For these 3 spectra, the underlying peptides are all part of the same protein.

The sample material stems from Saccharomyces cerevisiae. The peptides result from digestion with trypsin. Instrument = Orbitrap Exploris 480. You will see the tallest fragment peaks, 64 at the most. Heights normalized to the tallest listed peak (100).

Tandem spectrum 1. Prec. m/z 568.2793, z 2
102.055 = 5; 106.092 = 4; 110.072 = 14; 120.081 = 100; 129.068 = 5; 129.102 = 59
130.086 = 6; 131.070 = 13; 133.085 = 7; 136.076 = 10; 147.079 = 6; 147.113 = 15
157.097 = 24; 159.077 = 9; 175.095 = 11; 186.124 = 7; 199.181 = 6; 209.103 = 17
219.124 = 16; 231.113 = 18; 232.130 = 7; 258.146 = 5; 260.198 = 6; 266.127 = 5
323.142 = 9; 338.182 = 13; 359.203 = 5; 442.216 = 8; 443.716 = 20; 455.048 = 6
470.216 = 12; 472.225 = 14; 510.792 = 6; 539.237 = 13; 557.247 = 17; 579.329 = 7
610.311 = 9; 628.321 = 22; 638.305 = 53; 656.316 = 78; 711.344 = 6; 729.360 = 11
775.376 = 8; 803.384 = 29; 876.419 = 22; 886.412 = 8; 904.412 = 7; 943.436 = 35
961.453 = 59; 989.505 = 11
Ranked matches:
1) AHGGFSVFTGVG	99%
Marked peaks:
102.055 = 5 none; 106.092 = 4 none; 110.072 = 14 immonium H; 120.081 = 100 immonium F; 129.068 = 5 none; 129.102 = 59 none
130.086 = 6 none; 131.070 = 13 none; 133.085 = 7 none; 136.076 = 10 none; 147.079 = 6 none; 147.113 = 15 none
157.097 = 24 y2-H2O; 159.077 = 9 int. TG; 175.095 = 11 none; 186.124 = 7 none; 199.181 = 6 none; 209.103 = 17 b2
219.124 = 16 none; 231.113 = 18 none; 232.130 = 7 y3; 258.146 = 5 int. TGV; 260.198 = 6 none; 266.127 = 5 b3
323.142 = 9 none; 338.182 = 13 none; 359.203 = 5 none; 442.216 = 8 none; 443.716 = 20 b9-H2O 2+; 455.048 = 6 none
470.216 = 12 b5; 472.225 = 14 b10-H2O 2+; 510.792 = 6 none; 539.237 = 13 b6-H2O; 557.247 = 17 b6; 579.329 = 7 none
610.311 = 9 none; 628.321 = 22 a7; 638.305 = 53 b7-H2O; 656.316 = 78 b7; 711.344 = 6 none; 729.360 = 11 none
775.376 = 8 none; 803.384 = 29 b8; 876.419 = 22 none; 886.412 = 8 b9-H2O; 904.412 = 7 none; 943.436 = 35 b10-H2O
961.453 = 59 b10; 989.505 = 11 none

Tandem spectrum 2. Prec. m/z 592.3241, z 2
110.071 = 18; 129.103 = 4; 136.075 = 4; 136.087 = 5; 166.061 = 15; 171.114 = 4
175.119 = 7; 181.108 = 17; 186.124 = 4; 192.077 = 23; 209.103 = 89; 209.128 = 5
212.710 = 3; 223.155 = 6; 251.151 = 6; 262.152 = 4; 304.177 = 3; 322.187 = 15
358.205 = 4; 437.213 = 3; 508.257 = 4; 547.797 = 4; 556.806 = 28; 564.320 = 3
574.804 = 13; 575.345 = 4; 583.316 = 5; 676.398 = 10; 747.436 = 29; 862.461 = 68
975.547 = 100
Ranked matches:
1) AHLDATTVLSR	99%
Marked peaks:
110.071 = 18 immonium H; 129.103 = 4 none; 136.075 = 4 none; 136.087 = 5 none; 166.061 = 15 none; 171.114 = 4 none
175.119 = 7 y1; 181.108 = 17 a2; 186.124 = 4 none; 192.077 = 23 none; 209.103 = 89 b2; 209.128 = 5 none
212.710 = 3 none; 223.155 = 6 int. HL-CO; 251.151 = 6 int. HL; 262.152 = 4 y2; 304.177 = 3 b3-H2O; 322.187 = 15 b3
358.205 = 4 y3-NH3; 437.213 = 3 b4; 508.257 = 4 b5; 547.797 = 4 y10-H2O 2+; 556.806 = 28 y10 2+; 564.320 = 3 none
574.804 = 13 none; 575.345 = 4 none; 583.316 = 5 precursor-H2O 2+; 676.398 = 10 y6; 747.436 = 29 y7; 862.461 = 68 y8
975.547 = 100 y9

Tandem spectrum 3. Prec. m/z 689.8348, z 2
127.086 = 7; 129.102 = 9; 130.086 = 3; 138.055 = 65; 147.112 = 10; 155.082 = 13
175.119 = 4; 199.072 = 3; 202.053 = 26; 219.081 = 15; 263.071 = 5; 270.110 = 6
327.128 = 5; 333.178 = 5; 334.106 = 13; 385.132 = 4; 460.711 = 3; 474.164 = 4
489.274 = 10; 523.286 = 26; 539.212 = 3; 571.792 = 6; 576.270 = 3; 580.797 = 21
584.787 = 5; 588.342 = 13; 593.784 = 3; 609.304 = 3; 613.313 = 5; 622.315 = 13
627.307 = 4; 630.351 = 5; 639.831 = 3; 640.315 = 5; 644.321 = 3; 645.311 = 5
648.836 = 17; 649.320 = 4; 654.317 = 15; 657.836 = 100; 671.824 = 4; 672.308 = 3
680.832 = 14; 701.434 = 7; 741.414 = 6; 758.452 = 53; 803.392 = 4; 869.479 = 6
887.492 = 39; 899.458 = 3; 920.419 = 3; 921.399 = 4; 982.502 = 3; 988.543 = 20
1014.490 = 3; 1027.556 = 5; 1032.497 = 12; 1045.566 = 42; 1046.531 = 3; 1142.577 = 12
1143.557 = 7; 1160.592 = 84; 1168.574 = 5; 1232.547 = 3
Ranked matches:
1) AM[+15.9949]DGTEGLVRGEK	99%
Marked peaks:
127.086 = 7 none; 129.102 = 9 y1-H2O; 130.086 = 3 y1-NH3; 138.055 = 65 none; 147.112 = 10 y1; 155.082 = 13 b2-CH4SO
175.119 = 4 none; 199.072 = 3 none; 202.053 = 26 none; 219.081 = 15 b2; 263.071 = 5 int. M[+15.9949]D; 270.110 = 6 b3-CH4SO
327.128 = 5 b4-CH4SO; 333.178 = 5 y3; 334.106 = 13 b3; 385.132 = 4 none; 460.711 = 3 none; 474.164 = 4 b5-H2O
489.274 = 10 y4; 523.286 = 26 y10 2+; 539.212 = 3 none; 571.792 = 6 y11-H2O 2+; 576.270 = 3 none; 580.797 = 21 y11 2+
584.787 = 5 none; 588.342 = 13 y5; 593.784 = 3 none; 609.304 = 3 none; 613.313 = 5 none; 622.315 = 13 y12-CH4SO 2+
627.307 = 4 none; 630.351 = 5 none; 639.831 = 3 none; 640.315 = 5 none; 644.321 = 3 none; 645.311 = 5 y12-H2O 2+
648.836 = 17 none; 649.320 = 4 none; 654.317 = 15 y12 2+; 657.836 = 100 precursor-CH4SO 2+; 671.824 = 4 none; 672.308 = 3 none
680.832 = 14 precursor-H2O 2+; 701.434 = 7 y6; 741.414 = 6 y7-NH3; 758.452 = 53 y7; 803.392 = 4 none; 869.479 = 6 y8-H2O
887.492 = 39 y8; 899.458 = 3 none; 920.419 = 3 none; 921.399 = 4 none; 982.502 = 3 b10-CH4SO; 988.543 = 20 y9
1014.490 = 3 none; 1027.556 = 5 y10-H2O; 1032.497 = 12 none; 1045.566 = 42 y10; 1046.531 = 3 none; 1142.577 = 12 y11-H2O
1143.557 = 7 y11-NH3; 1160.592 = 84 y11; 1168.574 = 5 none; 1232.547 = 3 b12

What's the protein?
ATP synthase subunit beta, mitochondrial (ATP2, P00830).

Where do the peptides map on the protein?
AMDGTEGLVRGEK (96-108), AHGGFSVFTGVG (210-221), AHLDATTVLSR (360-370).

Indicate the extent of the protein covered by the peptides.
Residue count: 36 covered of 511 total (7%).